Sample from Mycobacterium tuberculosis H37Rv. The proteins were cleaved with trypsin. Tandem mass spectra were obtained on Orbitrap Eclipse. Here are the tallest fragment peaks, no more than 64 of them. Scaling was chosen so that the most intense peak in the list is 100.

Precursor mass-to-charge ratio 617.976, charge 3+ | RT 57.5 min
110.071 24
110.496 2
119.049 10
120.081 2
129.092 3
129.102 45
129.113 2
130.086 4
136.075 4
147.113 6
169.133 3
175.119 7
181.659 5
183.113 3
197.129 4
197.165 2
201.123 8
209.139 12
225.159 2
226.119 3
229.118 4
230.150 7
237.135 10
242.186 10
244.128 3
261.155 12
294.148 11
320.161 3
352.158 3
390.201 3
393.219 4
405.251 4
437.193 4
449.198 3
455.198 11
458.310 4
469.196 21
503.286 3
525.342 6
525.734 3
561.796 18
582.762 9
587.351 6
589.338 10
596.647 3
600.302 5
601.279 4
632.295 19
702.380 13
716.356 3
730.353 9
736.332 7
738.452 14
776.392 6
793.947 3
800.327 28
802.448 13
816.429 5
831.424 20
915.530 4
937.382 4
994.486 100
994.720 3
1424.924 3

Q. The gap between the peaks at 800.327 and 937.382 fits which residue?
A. Gap 137.055: histidine (H), residue mass 137.059.

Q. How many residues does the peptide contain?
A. The peptide is 17 residues long.

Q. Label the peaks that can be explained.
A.
147.113,y1
294.148,y2
393.219,y3
589.338,y5
802.448,y8
915.530,y9
237.135,b2
800.327,b7
937.382,b8
469.196,b8^2
525.734,b9^2
582.762,b11^2
632.295,b12^2
730.353,b14^2
129.102,y1-18
130.086,y1-17
230.150,y2-64
525.342,y5-64
738.452,y8-64
736.332,b7-64
209.139,a2
110.071,Imm-H

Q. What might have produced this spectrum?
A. HVM(+15.99)SDVDHIGGVPVVM(+15.99)K
Probability: 99%
Other possibilities: none found

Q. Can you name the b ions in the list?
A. b2, b7, b8, b9, b11, b12 and b14.

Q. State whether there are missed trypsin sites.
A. None present.

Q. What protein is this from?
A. Dihydroxy-acid dehydratase (ilvD, P9WKJ5), residues 332 to 348.